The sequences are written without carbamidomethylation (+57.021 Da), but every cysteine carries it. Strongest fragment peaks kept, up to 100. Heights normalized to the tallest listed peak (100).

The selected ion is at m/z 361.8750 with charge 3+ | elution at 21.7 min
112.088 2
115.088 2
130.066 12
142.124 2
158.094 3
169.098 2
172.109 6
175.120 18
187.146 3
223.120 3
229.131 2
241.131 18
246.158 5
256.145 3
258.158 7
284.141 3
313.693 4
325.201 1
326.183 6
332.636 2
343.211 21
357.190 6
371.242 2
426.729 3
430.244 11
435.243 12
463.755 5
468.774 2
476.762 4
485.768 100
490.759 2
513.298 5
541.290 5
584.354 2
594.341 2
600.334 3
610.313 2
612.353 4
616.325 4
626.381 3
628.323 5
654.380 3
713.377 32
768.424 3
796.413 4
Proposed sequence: ITRPWSPAR (99%)
Calculated monoisotopic mass: 1082.5985 Da
Precursor mass error: +4.3 ppm
Share of listed intensity explained: 76%
Taxon: Homo sapiens
Peak identities: 175.120 y1, 246.158 y2, 343.211 y3, 172.109 y3++, 430.244 y4, 616.325 y5, 713.377 y6, 357.190 y6++, 435.243 y7++, 485.768 y8++, 371.242 b3, 654.380 b5, 158.094 y1-NH3, 229.131 y2-NH3, 325.201 y3-H2O, 326.183 y3-NH3, 426.729 y7-NH3++, 476.762 y8-H2O++, 187.146 a2, 626.381 a5, 169.098 int PA, 256.145 int PW-CO, 258.158 int TR, 284.141 int PW, 541.290 int TRPW, 112.088 imm. R-NH3

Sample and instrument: Sample source (organism): Homo sapiens. Fragmentation was done with HCD.